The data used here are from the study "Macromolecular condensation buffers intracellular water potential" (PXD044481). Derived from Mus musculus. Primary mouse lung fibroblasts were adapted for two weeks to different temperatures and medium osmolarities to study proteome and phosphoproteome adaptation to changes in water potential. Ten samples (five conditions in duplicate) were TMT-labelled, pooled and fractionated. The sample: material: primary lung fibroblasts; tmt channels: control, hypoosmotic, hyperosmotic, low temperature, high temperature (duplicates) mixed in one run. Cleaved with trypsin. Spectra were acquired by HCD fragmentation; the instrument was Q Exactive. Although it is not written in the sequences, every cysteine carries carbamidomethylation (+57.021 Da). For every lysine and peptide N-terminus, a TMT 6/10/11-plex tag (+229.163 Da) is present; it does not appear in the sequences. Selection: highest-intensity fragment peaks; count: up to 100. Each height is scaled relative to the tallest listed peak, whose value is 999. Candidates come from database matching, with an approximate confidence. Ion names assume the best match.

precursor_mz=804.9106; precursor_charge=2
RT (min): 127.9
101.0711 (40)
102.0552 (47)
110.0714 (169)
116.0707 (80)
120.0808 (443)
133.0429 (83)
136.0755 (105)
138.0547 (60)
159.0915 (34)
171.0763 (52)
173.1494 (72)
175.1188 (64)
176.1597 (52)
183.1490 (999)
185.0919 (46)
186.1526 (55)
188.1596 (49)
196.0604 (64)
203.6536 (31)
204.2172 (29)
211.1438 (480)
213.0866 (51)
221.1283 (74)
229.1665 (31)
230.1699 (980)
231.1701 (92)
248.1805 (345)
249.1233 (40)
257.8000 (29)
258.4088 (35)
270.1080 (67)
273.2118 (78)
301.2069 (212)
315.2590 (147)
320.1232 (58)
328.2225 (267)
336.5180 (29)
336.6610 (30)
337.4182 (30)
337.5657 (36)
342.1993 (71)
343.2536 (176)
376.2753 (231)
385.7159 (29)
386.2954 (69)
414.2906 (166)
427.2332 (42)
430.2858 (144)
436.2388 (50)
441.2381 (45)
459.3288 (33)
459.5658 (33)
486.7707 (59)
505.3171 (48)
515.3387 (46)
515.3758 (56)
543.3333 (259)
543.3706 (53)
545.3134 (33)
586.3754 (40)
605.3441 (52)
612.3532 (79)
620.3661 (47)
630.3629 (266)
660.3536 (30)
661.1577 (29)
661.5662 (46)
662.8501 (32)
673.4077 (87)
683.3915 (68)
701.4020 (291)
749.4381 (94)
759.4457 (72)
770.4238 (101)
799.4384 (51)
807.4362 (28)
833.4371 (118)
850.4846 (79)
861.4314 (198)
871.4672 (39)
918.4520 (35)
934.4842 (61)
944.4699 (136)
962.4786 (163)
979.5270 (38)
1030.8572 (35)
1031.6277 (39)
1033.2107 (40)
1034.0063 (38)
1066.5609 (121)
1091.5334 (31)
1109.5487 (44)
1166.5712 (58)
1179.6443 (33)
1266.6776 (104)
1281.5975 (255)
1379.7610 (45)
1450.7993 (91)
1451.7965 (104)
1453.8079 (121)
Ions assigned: 231.1701: y2, 328.2225: y3, 301.2069: b1, 414.2906: b2, 543.3333: b3, 630.3629: b4, 701.4020: b5, 861.4314: b6, 962.4786: b7, 1109.5487: b8, 1166.5712: b9, 1281.5975: b10, 612.3532: b4-18, 683.3915: b5-18, 944.4699: b7-18, 1091.5334: b8-18, 273.2118: a1, 386.2954: a2, 515.3387: a3, 673.4077: a5, 833.4371: a6, 934.4842: a7, 270.1080: internal GDP, 320.1232: internal FGD, 102.0552: immonium E, 120.0808: immonium F, 133.0429: immonium C(cam), 230.1699: cleaved tag
First choice: AIESACTFGDPIV
Estimated probability: 99%
Competing matches: none found
Modified residues: only the fixed ones
Calculated mass: 1607.8068 Da
Precursor error: -0.1 ppm
Bond coverage: 11 of 12
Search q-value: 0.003
Protein match: Cathepsin Z (Ctsz, Q9WUU7)
Protein positions: 294-306
Species: Mus musculus
Termini: one end was not made by the enzyme